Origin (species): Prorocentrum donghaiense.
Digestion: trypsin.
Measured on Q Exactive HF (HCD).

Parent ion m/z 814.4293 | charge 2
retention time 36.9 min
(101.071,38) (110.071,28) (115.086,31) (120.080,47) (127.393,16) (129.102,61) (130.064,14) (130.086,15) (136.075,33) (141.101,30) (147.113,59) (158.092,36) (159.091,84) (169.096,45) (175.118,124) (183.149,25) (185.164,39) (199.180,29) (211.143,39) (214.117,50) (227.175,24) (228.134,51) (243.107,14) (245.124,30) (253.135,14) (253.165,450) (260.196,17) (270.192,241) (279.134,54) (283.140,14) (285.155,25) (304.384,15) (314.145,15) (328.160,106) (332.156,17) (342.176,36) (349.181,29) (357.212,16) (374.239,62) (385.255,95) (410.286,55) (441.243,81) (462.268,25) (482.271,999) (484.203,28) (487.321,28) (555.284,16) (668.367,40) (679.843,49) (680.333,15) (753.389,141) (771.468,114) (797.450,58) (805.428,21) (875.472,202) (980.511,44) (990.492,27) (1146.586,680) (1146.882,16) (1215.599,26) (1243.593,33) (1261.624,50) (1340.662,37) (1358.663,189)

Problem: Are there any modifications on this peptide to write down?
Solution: Yes. Reportable: deamidation on N4.

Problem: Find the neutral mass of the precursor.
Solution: From (m/z − 1.00728) × 2 we get 1626.844 Da.

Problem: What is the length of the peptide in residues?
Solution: 14 residues.

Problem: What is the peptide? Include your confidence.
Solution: LRPN[Deamidated]GVDVQWLSSR
Match confidence: 99%
Lower-ranked matches: none

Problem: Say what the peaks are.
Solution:
ion	m/z
Imm-Q	101.07
y1-NH3	158.09
Imm-W	159.09
y1	175.12
int(VQ)	228.13
y2-NH3	245.12
b2-NH3	253.17
b2	270.19
y3-NH3	332.16
y3	349.18
y4	462.27
b4	482.27
int(PN[Deamidated]GVD)	484.20
y12^2	679.84
b7	753.39
p-H2O^2	805.43
y7	875.47
b9	980.51
y8	990.49
y10	1146.59
y11-H2O	1243.59
y11	1261.62
y12-H2O	1340.66
y12	1358.66